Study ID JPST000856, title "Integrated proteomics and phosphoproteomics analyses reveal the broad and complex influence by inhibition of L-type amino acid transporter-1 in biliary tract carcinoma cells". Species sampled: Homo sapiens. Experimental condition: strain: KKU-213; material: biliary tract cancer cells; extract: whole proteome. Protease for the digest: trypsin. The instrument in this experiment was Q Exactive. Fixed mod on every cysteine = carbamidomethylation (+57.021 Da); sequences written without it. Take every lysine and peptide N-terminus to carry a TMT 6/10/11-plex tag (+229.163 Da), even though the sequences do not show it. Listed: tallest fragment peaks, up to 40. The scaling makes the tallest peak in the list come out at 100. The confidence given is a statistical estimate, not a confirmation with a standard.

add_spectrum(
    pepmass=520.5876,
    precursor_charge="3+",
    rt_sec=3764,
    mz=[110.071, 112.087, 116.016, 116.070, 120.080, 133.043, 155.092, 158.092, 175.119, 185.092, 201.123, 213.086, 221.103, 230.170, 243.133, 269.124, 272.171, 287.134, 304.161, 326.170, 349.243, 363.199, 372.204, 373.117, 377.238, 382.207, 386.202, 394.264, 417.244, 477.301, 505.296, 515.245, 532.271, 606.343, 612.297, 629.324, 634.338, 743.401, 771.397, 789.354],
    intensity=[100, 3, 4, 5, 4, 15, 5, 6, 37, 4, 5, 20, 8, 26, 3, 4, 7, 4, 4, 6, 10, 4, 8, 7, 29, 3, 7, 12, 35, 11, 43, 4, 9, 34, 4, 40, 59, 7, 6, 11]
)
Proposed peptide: FQEHCPDLER
Confidence: very high, 99%
Modified residues: only the fixed ones
Precursor mass error: +0.5 ppm
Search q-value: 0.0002
Protein match: Periplakin (PPL, O60437)
Position in protein: 690-699
Precursor neutral mass: 1558.741 Da
Stretches of unproven order: none
Peaks accounted for: imm H 110.071, b3 634.338, b2 505.296, y5 629.324, y1 175.119, y3 417.244, a3 606.343, b1 377.238, intact tag 230.170, internal-PD 213.086, imm C(cam) 133.043, y6 789.354, a2 477.301, a1 349.243, y4 532.271, internal-CPD 373.117, b4 2+ 386.202, a4 743.401, internal-PDL 326.170, b4 771.397, y1-NH3 158.092, imm F 120.080, y2-NH3 287.134, y5-NH3 612.297, internal-PD-CO 185.092, y4-NH3 515.245, y2 304.161, imm R-NH3 112.087, internal-LE 243.133